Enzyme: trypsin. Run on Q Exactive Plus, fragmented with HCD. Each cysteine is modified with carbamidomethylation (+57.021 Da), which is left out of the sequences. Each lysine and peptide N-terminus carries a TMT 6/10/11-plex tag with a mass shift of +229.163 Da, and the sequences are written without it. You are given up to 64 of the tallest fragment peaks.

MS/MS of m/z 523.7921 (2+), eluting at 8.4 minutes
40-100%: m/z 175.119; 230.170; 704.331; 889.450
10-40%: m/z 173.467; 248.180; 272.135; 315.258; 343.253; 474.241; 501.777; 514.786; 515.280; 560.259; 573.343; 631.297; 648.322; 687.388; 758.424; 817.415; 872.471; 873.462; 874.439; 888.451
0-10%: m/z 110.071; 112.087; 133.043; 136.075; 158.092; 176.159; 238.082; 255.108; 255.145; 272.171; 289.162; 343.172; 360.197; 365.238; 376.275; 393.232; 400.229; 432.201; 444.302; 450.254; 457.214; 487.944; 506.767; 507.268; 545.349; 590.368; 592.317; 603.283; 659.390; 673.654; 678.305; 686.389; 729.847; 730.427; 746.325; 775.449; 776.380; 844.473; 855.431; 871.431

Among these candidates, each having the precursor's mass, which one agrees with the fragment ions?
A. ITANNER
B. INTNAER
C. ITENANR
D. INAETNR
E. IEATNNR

ITENANR, candidate C. b and y ions matched: 6 for A, 4 for B, 12 for C, 6 for D and 6 for E.

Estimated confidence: high, 99%
Peak annotations:
ion	m/z
y1	175.12
y2	289.16
y3	360.20
y4	474.24
y5	603.28
y6	704.33
b1	343.25
b2	444.30
b3	573.34
b4	687.39
b5	758.42
b6	872.47
y1-NH3	158.09
y2-NH3	272.14
y3-NH3	343.17
y4-NH3	457.21
b6-NH3	855.43
a1	315.26
a3	545.35
a4	659.39
a5	730.43
a6	844.47
prec-H2O++	514.79
prec-NH3++	515.28
Imm-R-NH3	112.09
tag ion	230.17